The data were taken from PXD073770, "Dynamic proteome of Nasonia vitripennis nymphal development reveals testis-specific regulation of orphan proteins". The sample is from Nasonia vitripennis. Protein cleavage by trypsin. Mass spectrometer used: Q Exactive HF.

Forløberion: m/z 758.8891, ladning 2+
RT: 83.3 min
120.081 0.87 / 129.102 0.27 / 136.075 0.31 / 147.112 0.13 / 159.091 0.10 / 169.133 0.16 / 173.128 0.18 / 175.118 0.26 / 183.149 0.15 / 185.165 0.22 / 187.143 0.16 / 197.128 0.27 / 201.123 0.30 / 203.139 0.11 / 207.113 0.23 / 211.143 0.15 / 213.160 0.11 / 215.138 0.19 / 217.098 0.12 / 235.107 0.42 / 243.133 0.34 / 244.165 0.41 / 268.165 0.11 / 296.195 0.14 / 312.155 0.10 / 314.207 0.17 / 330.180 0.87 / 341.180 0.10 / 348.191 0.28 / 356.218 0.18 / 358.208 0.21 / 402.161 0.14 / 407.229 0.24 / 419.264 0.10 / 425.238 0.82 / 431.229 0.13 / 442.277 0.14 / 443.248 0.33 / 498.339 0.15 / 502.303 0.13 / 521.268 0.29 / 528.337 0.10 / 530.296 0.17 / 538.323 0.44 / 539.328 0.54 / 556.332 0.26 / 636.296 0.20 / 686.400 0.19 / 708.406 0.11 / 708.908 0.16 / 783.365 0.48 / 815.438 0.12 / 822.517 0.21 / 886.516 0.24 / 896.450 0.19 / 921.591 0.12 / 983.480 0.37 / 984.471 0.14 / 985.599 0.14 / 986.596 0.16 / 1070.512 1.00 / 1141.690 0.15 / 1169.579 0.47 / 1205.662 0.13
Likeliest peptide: FSIVSSIFDYNPK
Assignment confidence: almost certain
Could also be: none found
Calculated mass: 1515.7609 Da | Backbone bonds with an ion: 11 of 12 | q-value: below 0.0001 | Measured neutral mass: 1515.764 Da | Order not fixed by the main ion series: F1-S2
Assigned peaks:
y_1	147.112
y_2	244.165
y_3	358.208
y_4	521.268
y_5	636.296
y_6	783.365
y_7	896.450
y_8	983.480
y_9	1070.512
y_10	1169.579
b_2	235.107
b_3	348.191
y_1-H2O	129.102
y_3-NH3	341.180
b_2-H2O	217.098
b_3-H2O	330.180
a_2	207.113
int SI-CO	173.128
int IV-CO	185.165
int SI	201.123
int IV	213.160
Imm-F	120.081
Imm-Y	136.075